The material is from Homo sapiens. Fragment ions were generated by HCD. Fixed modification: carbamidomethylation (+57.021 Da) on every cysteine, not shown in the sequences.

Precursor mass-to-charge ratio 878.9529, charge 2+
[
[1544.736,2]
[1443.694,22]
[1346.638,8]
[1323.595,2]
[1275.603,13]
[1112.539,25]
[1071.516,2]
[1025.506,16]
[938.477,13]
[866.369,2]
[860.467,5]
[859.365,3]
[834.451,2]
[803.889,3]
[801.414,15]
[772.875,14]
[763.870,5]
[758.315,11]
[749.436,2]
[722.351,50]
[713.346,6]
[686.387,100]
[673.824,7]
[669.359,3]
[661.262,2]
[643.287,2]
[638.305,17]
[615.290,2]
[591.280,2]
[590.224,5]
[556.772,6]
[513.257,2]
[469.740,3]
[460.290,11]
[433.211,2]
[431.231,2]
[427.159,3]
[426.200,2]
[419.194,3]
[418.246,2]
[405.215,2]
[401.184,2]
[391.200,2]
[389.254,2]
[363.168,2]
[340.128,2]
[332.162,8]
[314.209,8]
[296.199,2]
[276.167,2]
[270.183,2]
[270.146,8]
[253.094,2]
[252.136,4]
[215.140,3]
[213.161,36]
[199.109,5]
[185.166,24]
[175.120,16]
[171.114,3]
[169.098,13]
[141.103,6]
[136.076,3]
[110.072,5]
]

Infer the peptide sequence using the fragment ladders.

A precursor at m/z 878.9529 with charge 2+ means a neutral mass of 1755.891 Da.

y series, C-terminal residue first, counted from water plus a proton (19.018):
y1 175.120: +156.102 = R
y2 276.167: +101.047 = T
y3 389.254: +113.087 = L/I
y4 460.290: +71.036 = A
y6 686.387: +226.097 = perhaps E + P (order unknown)
y7 801.414: +115.027 = D
y8 938.477: +137.063 = H
y9 1025.506: +87.029 = S
y10 1112.539: +87.033 = S
y11 1275.603: +163.064 = Y
y12 1346.638: +71.035 = A
y13 1443.694: +97.056 = P
y14 1544.736: +101.042 = T
The whole peptide (MH+) lies 212.16 above the last y ion, matching perhaps L/I + V (order unknown)

b ladder, starting at 1.007 for a proton, read from the N-terminus:
b2 213.161: +212.154 = perhaps L/I + V (order unknown)
b3 314.209: +101.048 = T
b? 1071.516: +757.307 = an unread stretch

Combined: <212.154>TPAYSSHD<226.097>ALTR. These steps give only the mass of each gap. Each L may be isoleucine.

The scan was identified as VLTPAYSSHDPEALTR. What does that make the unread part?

The gap of 212.154 is VL, calculated 212.152.
The gap of 226.097 is PE, calculated 226.095.
Its calculated mass is 1755.879 Da, and the precursor gives 1755.891.

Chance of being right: 99%
Ion assignments: 110.072: imm(H), 136.076: imm(Y), 141.103: internal PA-28, 169.098: internal PA, 171.114: internal TP-28, 175.120: y(1), 185.166: a(2), 199.109: internal TP, 213.161: b(2), 215.140: internal LT, 252.136: internal TPA-18, 253.094: internal HD, 270.146: internal TPA, 276.167: y(2), 296.199: b(3)-18, 314.209: b(3), 332.162: internal PAY, 340.128: internal SHD, 389.254: y(3), 419.194: internal PAYS, 427.159: internal SSHD, 433.211: internal TPAY, 460.290: y(4), 469.740: y(8)^2, 513.257: y(9)^2, 556.772: y(10)^2, 638.305: y(11)^2, 643.287: internal PAYSSH, 669.359: y(6)-17, 673.824: y(12)^2, 686.387: y(6), 713.346: y(13)-18^2, 722.351: y(13)^2, 763.870: y(14)-18^2, 772.875: y(14)^2, 801.414: y(7), 938.477: y(8), 1025.506: y(9), 1071.516: b(10), 1112.539: y(10), 1275.603: y(11), 1346.638: y(12), 1443.694: y(13), 1544.736: y(14)